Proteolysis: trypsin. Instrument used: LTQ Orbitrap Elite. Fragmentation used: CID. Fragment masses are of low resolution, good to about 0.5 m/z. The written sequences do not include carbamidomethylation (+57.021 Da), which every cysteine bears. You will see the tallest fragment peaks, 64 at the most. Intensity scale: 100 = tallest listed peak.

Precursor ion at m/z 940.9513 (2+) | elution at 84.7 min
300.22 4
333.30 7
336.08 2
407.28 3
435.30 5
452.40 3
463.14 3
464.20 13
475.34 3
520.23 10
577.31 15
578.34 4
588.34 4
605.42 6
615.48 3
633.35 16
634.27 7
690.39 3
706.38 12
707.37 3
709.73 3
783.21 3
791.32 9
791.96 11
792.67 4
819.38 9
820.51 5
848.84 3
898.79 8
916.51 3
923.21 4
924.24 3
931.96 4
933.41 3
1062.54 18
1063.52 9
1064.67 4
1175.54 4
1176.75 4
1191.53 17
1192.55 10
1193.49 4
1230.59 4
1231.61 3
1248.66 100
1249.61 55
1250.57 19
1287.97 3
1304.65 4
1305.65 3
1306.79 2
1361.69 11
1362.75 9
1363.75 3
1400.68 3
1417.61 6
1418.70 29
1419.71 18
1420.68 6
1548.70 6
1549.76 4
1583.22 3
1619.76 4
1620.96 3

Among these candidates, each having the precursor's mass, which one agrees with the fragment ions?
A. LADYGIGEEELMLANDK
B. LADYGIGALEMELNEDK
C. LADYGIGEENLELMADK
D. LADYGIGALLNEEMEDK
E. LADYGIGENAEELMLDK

Answer: C (LADYGIGEENLELMADK).

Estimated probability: 99%
Labelled peaks:
333.30  y3
464.20  y4
577.31  y5
706.38  y6
933.41  y8
1062.54  y9
1191.53  y10
1248.66  y11
1361.69  y12
1418.70  y13
848.84  y15(2+)
300.22  b3
463.14  b4
520.23  b5
633.35  b6
690.39  b7
1175.54  b11
1304.65  b12
1417.61  b13
1548.70  b14
1619.76  b15
916.51  y8-NH3
1230.59  y11-H2O
435.30  a4
605.42  a6
791.32  y14(2+) or a8
819.38  b8 or y7
931.96  parent-H2O(2+)
578.34  y5 13C
634.27  b6 13C
707.37  y6 13C
1063.52  y9 13C
1192.55  y10 13C
1249.61  y11 13C
1305.65  b12 13C
1362.75  y12 13C
1419.71  y13 13C
1549.76  b14 13C
1620.96  b15 13C